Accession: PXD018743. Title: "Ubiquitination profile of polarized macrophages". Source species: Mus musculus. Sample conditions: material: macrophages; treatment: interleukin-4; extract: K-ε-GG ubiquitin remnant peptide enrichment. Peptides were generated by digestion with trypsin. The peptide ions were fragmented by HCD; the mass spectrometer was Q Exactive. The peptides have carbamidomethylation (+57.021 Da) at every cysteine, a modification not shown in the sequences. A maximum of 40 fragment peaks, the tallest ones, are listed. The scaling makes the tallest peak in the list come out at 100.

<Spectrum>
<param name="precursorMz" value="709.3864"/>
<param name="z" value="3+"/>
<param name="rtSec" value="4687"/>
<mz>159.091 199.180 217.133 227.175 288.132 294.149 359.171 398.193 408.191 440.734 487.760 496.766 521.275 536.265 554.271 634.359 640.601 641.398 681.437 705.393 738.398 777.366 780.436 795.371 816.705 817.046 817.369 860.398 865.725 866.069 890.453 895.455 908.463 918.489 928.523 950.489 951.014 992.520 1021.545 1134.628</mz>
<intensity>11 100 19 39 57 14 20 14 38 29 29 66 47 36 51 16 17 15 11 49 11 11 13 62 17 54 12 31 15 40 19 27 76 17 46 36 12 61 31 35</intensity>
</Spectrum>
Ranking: {"LLPAFHTPSGIPW[Trp->Kynurenin]ALLNM[Oxidation]K": "90%"}
Modifications: oxidation to kynurenine on W13 and oxidation on M18; Intensity explained: 59%; Bond coverage: 9 of 18; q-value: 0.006; Neutral mass: 2125.137 Da; Residues the ladder does not order: P3-T7, P8-G10, P12-W13, M18-K19
Explained peaks:
  199.180 a2
  496.766 y8++
  992.520 y8
  288.132 internal PW[Trp->Kynurenin]
  554.271 internal PAFHT
  705.393 y6
  521.275 y4
  928.523 y8-CH4SO
  227.175 b2
  408.191 y3
  950.489 y17++
  1134.628 b11
  1021.545 b10
  359.171 internal PW[Trp->Kynurenin]A
  918.489 y17-CH4SO++
  634.359 y5
  641.398 y6-CH4SO
  294.149 y2
  780.436 b7
  159.091 imm(W)